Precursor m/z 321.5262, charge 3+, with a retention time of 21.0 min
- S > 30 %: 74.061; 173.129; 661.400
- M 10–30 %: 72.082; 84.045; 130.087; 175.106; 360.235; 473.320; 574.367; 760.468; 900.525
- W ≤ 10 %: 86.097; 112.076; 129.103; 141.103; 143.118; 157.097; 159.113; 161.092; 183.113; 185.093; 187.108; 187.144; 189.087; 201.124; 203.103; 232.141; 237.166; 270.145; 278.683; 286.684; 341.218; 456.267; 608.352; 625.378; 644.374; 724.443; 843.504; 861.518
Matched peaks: 232.141 (y2 +GR) | 360.235 (y3 +K) | 473.320 (y4 +I) | 237.166 (y4 2+) | 574.367 (y5 +T) | 661.400 (y6 +S) | 760.468 (y7 +V) | 861.518 (y8 +T) | 203.103 (b2 +TT) | 278.683 (y5-H2O 2+) | 644.374 (y6-NH3) | 843.504 (y8-H2O) | 185.093 (b2-H2O) | 74.061 (a1) | 175.106 (a2) | 159.113 (internal VS-CO) | 161.092 (internal ST-CO) | 173.129 (internal TV-CO) | 183.113 (internal TV-H2O) | 187.108 (internal VS) | 189.087 (internal ST) | 201.124 (internal TV) | 72.082 (immonium V) | 86.097 (immonium L/I)
Likeliest peptide: TTVSTIKGR
Conf.: firm, 99%
Matched intensity: 78%; Bond coverage: 7 of 8; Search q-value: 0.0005; From protein: Regulation of nuclear pre-mRNA domain-containing protein 2 (RPRD2, Q5VT52); Protein's organism: Homo sapiens; Residues the ladder does not order: G8-R9

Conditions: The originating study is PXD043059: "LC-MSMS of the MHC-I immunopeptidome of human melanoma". Species: Homo sapiens. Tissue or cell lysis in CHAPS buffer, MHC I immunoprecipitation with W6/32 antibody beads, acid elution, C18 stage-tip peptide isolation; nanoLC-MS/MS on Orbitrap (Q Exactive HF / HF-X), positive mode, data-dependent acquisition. Recorded for this sample: extract: MHC class I immunoprecipitated peptides. The workflow contained no protease digestion step.